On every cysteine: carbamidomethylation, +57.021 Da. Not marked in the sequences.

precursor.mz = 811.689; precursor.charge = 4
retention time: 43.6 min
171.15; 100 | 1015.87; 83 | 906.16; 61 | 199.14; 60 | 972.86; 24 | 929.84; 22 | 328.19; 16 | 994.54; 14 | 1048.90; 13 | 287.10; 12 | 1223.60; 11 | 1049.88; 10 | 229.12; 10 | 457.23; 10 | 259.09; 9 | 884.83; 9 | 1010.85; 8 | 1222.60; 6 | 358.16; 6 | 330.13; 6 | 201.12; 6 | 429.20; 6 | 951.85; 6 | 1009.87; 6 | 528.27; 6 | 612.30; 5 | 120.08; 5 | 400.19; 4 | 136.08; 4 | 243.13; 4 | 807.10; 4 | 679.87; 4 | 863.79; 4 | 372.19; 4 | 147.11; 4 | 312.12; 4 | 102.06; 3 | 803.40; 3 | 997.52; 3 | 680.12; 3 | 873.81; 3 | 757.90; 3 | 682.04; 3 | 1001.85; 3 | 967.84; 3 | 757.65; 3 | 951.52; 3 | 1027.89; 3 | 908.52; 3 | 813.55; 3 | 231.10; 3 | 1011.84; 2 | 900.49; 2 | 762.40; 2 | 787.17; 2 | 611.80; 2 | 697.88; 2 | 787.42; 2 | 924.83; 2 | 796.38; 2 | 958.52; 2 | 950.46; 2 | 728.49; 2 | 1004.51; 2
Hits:
  VVEEAPSIFLDAETRRAM[Oxidation]GEQAVALARAVK | very likely, 90%
Modified residues: oxidation on M18
Elemental formula: C140H235N41O45S
Calculated mass: 3242.7081 Da
Explained intensity: 72%
Bond coverage: 10 of 29
Source protein: Propionyl-CoA carboxylase alpha chain, mitochondrial (PCCA, P05165)
Protein's organism: Homo sapiens
Precursor neutral mass: 3242.727 Da
Peak annotations:
171.15; 100 = a_2 | 1015.87; 83 = y_28+++ | 906.16; 61 = y_25+++ | 199.14; 60 = b_2 | 972.86; 24 = y_27+++ | 929.84; 22 = y_26+++ | 328.19; 16 = b_3 | 994.54; 14 = unknown | 1048.90; 13 = y_29+++ | 287.10; 12 = unknown | 1223.60; 11 = unknown | 1049.88; 10 = unknown | 229.12; 10 = internal-VE | 457.23; 10 = b_4 | 259.09; 9 = internal-EE | 884.83; 9 = unknown | 1010.85; 8 = unknown | 1222.60; 6 = unknown | 358.16; 6 = internal-VEE | 330.13; 6 = internal-EEA | 201.12; 6 = internal-SI | 429.20; 6 = unknown | 951.85; 6 = unknown | 1009.87; 6 = unknown | 528.27; 6 = b_5 | 612.30; 5 = unknown | 120.08; 5 = imm F | 400.19; 4 = unknown | 136.08; 4 = unknown | 243.13; 4 = unknown | 807.10; 4 = y_22+++ | 679.87; 4 = unknown | 863.79; 4 = unknown | 372.19; 4 = unknown | 147.11; 4 = y_1 | 312.12; 4 = internal-EEA-H2O | 102.06; 3 = imm E | 803.40; 3 = unknown | 997.52; 3 = unknown | 680.12; 3 = unknown | 873.81; 3 = y_24+++ | 757.90; 3 = unknown | 682.04; 3 = y_19+++ | 1001.85; 3 = unknown | 967.84; 3 = unknown | 757.65; 3 = unknown | 951.52; 3 = unknown | 1027.89; 3 = unknown | 908.52; 3 = unknown | 813.55; 3 = unknown | 231.10; 3 = internal-ET | 1011.84; 2 = unknown | 900.49; 2 = unknown | 762.40; 2 = unknown | 787.17; 2 = unknown | 611.80; 2 = unknown | 697.88; 2 = unknown | 787.42; 2 = unknown | 924.83; 2 = unknown | 796.38; 2 = unknown | 958.52; 2 = unknown | 950.46; 2 = unknown | 728.49; 2 = y_7 | 1004.51; 2 = unknown

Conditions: Species sampled: Homo sapiens. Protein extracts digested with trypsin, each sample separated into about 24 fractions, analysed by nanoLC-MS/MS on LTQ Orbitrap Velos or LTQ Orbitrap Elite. For digestion, trypsin was used. Fragmentation method: HCD.